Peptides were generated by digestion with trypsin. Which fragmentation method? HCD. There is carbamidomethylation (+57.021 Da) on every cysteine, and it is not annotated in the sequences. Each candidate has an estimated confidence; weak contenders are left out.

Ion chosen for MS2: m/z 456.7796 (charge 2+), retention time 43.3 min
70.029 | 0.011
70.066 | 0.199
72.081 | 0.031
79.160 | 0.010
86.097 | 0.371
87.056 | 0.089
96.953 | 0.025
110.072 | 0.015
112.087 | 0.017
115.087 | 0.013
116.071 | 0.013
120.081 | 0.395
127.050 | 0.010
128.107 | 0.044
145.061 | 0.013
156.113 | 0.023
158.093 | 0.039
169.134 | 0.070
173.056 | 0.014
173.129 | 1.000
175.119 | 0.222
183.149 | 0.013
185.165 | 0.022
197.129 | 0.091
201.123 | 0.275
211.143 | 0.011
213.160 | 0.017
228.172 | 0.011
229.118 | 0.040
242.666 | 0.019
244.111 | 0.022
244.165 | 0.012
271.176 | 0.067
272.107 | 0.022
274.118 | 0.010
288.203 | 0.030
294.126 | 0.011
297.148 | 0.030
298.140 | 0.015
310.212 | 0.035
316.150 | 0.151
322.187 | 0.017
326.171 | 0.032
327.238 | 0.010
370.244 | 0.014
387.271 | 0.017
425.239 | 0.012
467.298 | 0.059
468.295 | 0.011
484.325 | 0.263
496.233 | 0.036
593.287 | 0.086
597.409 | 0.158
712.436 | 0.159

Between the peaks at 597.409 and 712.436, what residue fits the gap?
That is a gap of 115.027, so it matches aspartate (D) (residue mass 115.027).

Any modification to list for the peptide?
No, none to report.

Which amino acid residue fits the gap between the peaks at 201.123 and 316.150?
Gap: 115.027 | Match: aspartate (D) | Residue mass: 115.027

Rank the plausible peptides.
  SLDLPVLR (confidence 99%)

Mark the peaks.
173.13,a2+
86.10,immonium L/I
201.12,b2+
484.33,y4+
175.12,y1+
70.07,immonium P
712.44,y6+
597.41,y5+
316.15,b3+
197.13,int. PV
169.13,int. PV-CO
271.18,y2-NH3+
467.30,y4-NH3+
229.12,int. LD
158.09,y1-NH3+
310.21,int. LPV
326.17,int. DLP
72.08,immonium V
288.20,y2+
185.17,int. VL-CO
242.67,y4++
387.27,y3+
213.16,int. VL
112.09,immonium R-NH3
298.14,b3-H2O+
370.24,y3-NH3+
183.15,int. LP-CO
425.24,int. DLPV
211.14,int. LP

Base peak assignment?
You are looking at a2+ at m/z 173.129, which corresponds to the first 2 residues (SL), charge 1+, minus CO.

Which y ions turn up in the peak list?
y1, y2, y3, y4, y5 and y6.

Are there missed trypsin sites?
No missed cleavages.